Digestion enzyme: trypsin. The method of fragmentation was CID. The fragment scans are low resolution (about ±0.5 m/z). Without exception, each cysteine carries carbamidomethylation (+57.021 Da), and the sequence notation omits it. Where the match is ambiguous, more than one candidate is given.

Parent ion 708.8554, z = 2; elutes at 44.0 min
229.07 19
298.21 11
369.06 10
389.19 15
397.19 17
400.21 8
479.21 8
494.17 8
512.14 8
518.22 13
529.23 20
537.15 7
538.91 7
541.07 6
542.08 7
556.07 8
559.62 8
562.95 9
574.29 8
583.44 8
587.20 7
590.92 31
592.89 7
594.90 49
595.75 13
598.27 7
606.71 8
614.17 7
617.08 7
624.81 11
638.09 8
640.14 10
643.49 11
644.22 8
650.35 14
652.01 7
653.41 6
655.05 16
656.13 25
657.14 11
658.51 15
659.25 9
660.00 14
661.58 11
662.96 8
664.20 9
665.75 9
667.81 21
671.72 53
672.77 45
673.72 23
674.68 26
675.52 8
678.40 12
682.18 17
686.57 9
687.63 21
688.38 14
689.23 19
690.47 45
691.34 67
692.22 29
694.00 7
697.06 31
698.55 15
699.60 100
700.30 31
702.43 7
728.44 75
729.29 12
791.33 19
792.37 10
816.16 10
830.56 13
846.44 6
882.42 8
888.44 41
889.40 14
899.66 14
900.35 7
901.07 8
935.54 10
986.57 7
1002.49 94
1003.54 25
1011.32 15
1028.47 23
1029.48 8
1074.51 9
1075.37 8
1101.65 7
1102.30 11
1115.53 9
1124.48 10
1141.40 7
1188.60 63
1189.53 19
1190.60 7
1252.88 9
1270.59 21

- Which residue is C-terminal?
  Lysine, i.e. K.

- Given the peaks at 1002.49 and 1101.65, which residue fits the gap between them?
  The observed gap, 99.16, agrees with the residue mass of valine (V), 99.07.

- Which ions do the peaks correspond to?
  229.07: b2
298.21: b3-18
389.19: y3
397.19: b4-18
512.14: b5-17
518.22: y4
529.23: b5
594.90: y10^2
689.23: b6
699.60: precursor-18^2
728.44: y6
729.29: y6 isotope
882.42: b8-17
888.44: y7
889.40: y7 isotope
1002.49: y8
1003.54: y8 isotope
1028.47: b9
1029.48: b9 isotope
1101.65: y9
1124.48: b10-17
1141.40: b10
1188.60: y10
1189.53: y10 isotope
1270.59: b11

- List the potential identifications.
  VESVNCPLELEK
Confidence in the match: 99%

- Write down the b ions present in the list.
  b2, b5, b6, b9, b10 and b11.

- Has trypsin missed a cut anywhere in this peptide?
  Zero.

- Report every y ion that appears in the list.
  y3, y4, y6, y7, y8, y9 and y10.